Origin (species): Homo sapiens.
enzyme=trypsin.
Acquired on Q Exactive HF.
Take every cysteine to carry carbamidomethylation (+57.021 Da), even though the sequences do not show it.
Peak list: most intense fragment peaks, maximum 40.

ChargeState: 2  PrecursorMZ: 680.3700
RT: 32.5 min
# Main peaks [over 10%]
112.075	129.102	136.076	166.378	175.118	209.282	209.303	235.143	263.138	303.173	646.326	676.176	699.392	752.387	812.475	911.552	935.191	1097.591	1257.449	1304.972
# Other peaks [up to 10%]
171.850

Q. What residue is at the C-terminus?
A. R, arginine.

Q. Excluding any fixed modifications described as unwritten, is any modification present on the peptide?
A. None to report.

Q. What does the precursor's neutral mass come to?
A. Neutral mass: 1358.725 Da; formula: (m/z − 1.00728) × 2.

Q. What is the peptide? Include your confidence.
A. YVADVLPGKNQR - almost certain

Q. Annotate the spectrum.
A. 136.076 immonium Y | 175.118 y1 | 235.143 a2 | 263.138 b2 | 303.173 y2 | 699.392 y6 | 812.475 y7 | 911.552 y8 | 1097.591 y10

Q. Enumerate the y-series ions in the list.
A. y1, y2, y6, y7, y8 and y10.

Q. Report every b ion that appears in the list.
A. b2.